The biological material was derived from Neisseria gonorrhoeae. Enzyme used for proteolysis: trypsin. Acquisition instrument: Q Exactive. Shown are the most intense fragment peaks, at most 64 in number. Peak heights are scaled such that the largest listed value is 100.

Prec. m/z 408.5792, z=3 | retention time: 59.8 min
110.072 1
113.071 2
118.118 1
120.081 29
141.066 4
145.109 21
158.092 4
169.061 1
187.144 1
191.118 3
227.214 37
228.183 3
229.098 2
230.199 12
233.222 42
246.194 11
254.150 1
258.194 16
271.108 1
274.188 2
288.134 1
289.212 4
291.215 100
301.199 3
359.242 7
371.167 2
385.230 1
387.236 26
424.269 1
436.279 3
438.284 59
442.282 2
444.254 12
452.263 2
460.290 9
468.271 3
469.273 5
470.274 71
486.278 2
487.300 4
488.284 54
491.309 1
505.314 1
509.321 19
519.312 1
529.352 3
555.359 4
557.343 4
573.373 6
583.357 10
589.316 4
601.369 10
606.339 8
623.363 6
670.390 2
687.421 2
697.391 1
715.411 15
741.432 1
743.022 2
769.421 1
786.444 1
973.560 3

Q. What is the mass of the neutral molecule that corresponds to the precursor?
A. 1222.716 Da, which is the difference m/z − 1.00728 multiplied by 3.

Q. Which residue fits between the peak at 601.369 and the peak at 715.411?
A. A residue mass of 114.043, that of asparagine (N), matches the observed gap of 114.042.

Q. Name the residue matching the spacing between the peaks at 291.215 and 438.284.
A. The separation is 147.069, consistent with phenylalanine (F) at residue mass 147.068.

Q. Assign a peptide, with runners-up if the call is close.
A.
  [+144.1021]-LETLNAFK[+144.1021] | 99%

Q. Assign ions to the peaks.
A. 120.081: F immonium | 145.109: tag ion | 230.199: a1 | 258.194: b1 | 274.188: y1-NH3 | 291.215: y1 | 359.242: a2 | 387.236: b2 | 438.284: y2 | 460.290: a3 | 470.274: b3-H2O | 488.284: b3 | 491.309: y3-H2O | 509.321: y3 | 573.373: a4 | 583.357: b4-H2O | 601.369: b4 | 606.339: y4-NH3 | 623.363: y4 | 687.421: a5 | 715.411: b5 | 769.421: b6-NH3 | 786.444: b6

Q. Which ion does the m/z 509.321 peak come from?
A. Ion: y3. m/z: 509.321. Corresponds to the last 3 residues (AFK), charge 1+.

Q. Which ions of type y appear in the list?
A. y1, y2, y3 and y4.

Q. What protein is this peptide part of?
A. DEAD-box ATP-dependent RNA helicase RhpA (rhlE_2, A0A1D3HRI4), residues 289 to 296 (other genes whose proteins hold it: 1).

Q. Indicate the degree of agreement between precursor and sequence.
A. Using the theoretical m/z of 408.5794, one obtains an error of -0.6 ppm.